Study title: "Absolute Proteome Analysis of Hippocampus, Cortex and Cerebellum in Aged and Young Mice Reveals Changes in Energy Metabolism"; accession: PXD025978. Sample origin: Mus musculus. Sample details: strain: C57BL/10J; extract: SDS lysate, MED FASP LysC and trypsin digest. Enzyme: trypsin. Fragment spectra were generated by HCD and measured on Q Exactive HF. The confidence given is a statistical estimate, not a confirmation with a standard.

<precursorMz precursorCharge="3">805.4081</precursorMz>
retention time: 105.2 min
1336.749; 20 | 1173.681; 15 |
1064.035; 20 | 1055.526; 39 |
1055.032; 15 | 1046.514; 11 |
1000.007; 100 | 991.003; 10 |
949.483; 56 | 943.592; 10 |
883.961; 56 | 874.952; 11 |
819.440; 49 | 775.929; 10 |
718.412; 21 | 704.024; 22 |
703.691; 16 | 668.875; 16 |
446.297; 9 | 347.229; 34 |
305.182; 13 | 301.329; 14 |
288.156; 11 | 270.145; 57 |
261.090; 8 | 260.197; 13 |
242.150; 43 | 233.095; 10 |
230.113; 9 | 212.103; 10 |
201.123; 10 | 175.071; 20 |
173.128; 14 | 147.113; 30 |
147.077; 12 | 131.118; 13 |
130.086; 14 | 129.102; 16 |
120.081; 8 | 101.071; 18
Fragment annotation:
- 101.07: immonium Q
- 129.10: y1-H2O
- 130.09: y1-NH3
- 147.08: a2
- 147.11: y1
- 173.13: internal SL-CO
- 175.07: b2
- 201.12: internal SL
- 212.10: internal QT-H2O
- 230.11: internal QT
- 233.10: internal TM
- 242.15: internal LQ
- 260.20: y2
- 261.09: internal ME
- 270.15: b3-H2O
- 288.16: b3
- 347.23: y3
- 446.30: y4
- 668.88: y11^2
- 718.41: y12^2
- 775.93: y13^2
- 819.44: y14^2
- 874.95: y15-H2O^2
- 883.96: y15^2
- 943.59: y8
- 949.48: y16^2
- 991.00: y17-H2O^2
- 1000.01: y17^2
- 1055.03: y18-H2O^2
- 1055.53: y18-NH3^2
- 1064.04: y18^2
- 1173.68: y10
- 1336.75: y11
Sequence: SSLQTMESDVYTEVRELVSLK [0.99]
Formula: C103H172N26O38S | Calculated monoisotopic mass: 2413.2047 Da | Explained intensity: 89% | Backbone bonds with an ion: 15 of 20 | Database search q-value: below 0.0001 | Protein match: Cytoskeleton-associated protein 4 (Ckap4, Q8BMK4) | Taxon: Mus musculus | Residues whose order the peaks leave open: T12-E13, V14-L17